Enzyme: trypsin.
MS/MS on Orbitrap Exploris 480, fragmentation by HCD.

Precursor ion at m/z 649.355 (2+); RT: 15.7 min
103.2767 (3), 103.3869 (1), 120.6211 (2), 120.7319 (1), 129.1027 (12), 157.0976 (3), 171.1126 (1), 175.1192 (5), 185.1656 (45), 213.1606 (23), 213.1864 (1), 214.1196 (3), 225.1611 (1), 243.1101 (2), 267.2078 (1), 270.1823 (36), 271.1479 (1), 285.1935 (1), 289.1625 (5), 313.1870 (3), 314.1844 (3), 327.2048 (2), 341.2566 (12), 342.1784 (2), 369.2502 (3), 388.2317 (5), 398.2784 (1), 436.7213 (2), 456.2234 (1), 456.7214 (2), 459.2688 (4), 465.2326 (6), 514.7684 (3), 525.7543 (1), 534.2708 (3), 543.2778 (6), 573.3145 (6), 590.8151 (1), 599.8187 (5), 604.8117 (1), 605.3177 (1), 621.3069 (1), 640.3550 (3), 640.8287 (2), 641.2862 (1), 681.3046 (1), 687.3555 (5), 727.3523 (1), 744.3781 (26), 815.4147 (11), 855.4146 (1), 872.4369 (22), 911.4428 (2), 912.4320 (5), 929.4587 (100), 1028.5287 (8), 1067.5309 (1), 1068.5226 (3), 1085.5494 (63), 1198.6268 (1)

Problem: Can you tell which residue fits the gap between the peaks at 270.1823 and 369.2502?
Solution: A residue mass of 99.0684, that of valine (V), matches the observed gap of 99.0679.

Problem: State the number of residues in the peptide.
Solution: It contains 14 residues.

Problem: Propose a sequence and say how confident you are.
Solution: VIGVGGAGNNAVNR
Confidence: 99%
Runners-up: n/a

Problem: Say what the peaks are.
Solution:
* 929.46 = y10
* 1085.55 = y12
* 185.17 = a2
* 270.18 = b3
* 744.38 = y7
* 213.16 = b2
* 872.44 = y9
* 341.26 = a4
* 129.10 = internal-GV-CO
* 815.41 = y8
* 1028.53 = y11
* 465.23 = y10^2
* 543.28 = y12^2
* 573.31 = y5
* 388.23 = y3
* 289.16 = y2
* 687.36 = y6
* 912.43 = y10-NH3
* 175.12 = y1
* 599.82 = y13^2
* 459.27 = y4
* 157.10 = internal-GV
* 640.36 = parent-H2O^2
* 514.77 = y11^2
* 369.25 = b4
* 214.12 = internal-VN
* 1068.52 = y12-NH3
* 327.20 = internal-IGVG
* 456.72 = y10-NH3^2
* 436.72 = y9^2
* 243.11 = internal-AGN
* 727.35 = y7-NH3
* 855.41 = y9-NH3
* 1198.63 = y13
* 171.11 = internal-IG